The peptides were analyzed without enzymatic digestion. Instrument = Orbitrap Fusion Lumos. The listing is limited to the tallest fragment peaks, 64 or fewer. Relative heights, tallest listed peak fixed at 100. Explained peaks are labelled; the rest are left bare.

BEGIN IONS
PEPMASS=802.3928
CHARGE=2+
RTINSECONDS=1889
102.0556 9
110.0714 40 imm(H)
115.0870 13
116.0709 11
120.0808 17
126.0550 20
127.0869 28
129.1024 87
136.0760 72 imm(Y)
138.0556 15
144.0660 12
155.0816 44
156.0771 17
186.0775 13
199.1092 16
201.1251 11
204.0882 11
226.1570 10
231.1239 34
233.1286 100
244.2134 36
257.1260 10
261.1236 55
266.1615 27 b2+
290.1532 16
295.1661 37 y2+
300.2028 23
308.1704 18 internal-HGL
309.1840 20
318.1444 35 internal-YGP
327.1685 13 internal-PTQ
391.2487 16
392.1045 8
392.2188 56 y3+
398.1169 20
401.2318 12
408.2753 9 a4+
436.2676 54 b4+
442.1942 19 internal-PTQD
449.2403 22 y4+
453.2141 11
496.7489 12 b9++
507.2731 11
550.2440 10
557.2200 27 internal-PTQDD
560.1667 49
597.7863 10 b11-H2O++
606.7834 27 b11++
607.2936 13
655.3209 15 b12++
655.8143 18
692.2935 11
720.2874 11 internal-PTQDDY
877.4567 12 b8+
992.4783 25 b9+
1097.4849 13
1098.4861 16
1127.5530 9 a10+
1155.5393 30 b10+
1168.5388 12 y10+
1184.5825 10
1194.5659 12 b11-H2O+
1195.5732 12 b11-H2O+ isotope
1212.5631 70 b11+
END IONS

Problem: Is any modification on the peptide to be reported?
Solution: No modification to report.

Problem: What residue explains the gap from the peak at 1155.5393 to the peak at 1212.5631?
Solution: The distance between the peaks is 57.0238, which fits the residue mass of glycine (G), 57.0215.

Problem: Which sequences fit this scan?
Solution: KHGLPTQDDYGPYL (secure, 99%)

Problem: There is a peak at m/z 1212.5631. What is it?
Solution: At m/z 1212.5631: b11+, corresponding to the first 11 residues (KHGLPTQDDYG), charge 1+.

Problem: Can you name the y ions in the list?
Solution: y2, y3, y4 and y10.

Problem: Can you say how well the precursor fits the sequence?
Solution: The calculated m/z is 802.3912, so the error is +2.0 ppm.